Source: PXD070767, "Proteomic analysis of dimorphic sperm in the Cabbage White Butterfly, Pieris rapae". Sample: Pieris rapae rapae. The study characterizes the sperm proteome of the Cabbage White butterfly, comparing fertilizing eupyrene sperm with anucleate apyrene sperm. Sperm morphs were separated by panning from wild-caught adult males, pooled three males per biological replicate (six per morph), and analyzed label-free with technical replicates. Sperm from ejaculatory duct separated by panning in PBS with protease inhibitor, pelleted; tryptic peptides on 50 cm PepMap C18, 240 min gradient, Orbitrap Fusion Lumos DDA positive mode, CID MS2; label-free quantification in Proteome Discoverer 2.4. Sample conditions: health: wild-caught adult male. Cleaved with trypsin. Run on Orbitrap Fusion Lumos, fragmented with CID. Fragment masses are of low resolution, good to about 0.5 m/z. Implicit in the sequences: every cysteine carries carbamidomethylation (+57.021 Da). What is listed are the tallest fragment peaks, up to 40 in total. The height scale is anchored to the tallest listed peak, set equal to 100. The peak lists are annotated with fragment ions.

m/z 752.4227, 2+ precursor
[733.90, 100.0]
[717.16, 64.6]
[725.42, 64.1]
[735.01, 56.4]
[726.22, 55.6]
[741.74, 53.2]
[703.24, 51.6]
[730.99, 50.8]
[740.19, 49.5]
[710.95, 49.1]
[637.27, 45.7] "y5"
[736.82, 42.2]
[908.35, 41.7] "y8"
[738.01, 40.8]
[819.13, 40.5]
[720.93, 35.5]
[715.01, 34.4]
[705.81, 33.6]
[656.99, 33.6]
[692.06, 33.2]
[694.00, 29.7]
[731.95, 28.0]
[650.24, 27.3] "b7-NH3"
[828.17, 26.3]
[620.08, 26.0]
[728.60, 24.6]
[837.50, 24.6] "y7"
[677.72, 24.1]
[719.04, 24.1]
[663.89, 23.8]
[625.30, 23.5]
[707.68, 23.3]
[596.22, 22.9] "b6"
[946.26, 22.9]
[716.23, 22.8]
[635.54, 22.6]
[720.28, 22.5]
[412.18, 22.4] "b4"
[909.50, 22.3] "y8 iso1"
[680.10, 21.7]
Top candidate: NLLAIAAVTDVEFK [0.90]
Molecular formula: C69H114N16O21 | Precursor mass error: -2.4 ppm | Share of listed intensity explained: 14% | Cleavages seen: 4 of 13 | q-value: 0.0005 | Precursor neutral mass: 1502.831 Da | Order taken from the database: N1-A4, I5-A6, V8-T9, D10-K14